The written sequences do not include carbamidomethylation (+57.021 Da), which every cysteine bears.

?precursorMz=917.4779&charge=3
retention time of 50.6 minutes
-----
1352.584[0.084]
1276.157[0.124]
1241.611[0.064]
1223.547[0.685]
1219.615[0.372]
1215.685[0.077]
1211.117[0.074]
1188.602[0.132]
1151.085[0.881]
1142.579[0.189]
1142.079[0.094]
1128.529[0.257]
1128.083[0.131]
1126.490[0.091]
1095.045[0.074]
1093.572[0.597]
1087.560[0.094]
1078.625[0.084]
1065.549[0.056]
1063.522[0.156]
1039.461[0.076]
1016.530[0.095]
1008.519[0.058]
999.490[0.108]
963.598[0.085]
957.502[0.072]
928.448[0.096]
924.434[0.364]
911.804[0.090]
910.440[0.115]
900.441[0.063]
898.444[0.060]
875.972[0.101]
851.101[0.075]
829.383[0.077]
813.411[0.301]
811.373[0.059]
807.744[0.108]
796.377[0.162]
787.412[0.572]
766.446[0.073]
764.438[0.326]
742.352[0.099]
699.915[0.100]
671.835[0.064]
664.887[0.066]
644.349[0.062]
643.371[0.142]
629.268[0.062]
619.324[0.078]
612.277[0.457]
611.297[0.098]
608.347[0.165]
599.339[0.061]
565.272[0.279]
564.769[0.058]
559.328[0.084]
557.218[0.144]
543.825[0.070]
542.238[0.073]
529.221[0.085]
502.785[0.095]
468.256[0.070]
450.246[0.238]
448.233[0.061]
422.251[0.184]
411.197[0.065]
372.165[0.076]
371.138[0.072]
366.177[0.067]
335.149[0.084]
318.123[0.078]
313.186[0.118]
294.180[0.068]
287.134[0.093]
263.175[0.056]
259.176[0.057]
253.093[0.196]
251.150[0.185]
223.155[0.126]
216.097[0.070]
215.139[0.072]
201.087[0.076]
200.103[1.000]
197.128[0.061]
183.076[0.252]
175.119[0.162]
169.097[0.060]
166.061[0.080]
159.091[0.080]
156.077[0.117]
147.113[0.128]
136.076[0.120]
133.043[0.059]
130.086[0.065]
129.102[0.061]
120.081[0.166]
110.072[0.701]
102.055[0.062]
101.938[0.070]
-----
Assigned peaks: 102.055: immonium E | 110.072: immonium H | 133.043: immonium C(cam) | 136.076: immonium Y | 169.097: PA internal | 175.119: y1 | 183.076: b2-NH3 | 200.103: b2 | 223.155: IH-CO internal | 251.150: IH internal | 253.093: HN[Deamidated] internal | 313.186: b3 | 318.123: y2-NH3 | 335.149: y2 | 366.177: IHN[Deamidated] internal | 422.251: a4 | 448.233: y3 | 450.246: b4 | 502.785: b9(2+) | 559.328: b10(2+) | 565.272: b5 | 599.339: b11-NH3(2+) | 611.297: y4 | 612.277: y10(2+) | 643.371: b12(2+) | 699.915: b13(2+) | 764.438: b14(2+) | 796.377: y6 | 813.411: y21(3+) | 851.101: y22(3+) | 911.804: prec-NH3(3+) | 924.434: y7 | 1008.519: y17(2+) | 1039.461: y8 | 1093.572: y19(2+) | 1126.490: y9 | 1142.079: y20-H2O(2+) | 1142.579: y20-NH3(2+) | 1151.085: y20(2+) | 1219.615: y21(2+) | 1223.547: y10 | 1276.157: y22(2+) | 1352.584: y11
Likeliest peptide: AQIHN[Deamidated]GILRLPAIEPSDQGQYLCR 99%
Mods: deamidation on N5
Precursor error: +5.4 ppm
Share of listed intensity explained: 64%
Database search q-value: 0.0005
Taxon: Mus musculus
Stretches of unproven order: A1-Q2, G6-I7, L8-R9, P11-A12, G19-Q20

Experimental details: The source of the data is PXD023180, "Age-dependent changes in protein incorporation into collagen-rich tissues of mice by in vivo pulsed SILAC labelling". The biological material was derived from Mus musculus. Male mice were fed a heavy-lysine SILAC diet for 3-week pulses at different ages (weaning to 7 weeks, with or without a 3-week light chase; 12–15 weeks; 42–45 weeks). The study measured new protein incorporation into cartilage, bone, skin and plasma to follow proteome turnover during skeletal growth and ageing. The sample: treatment: pulsed SILAC heavy lysine diet. The digest was prepared with trypsin. The peptide ions were fragmented by HCD.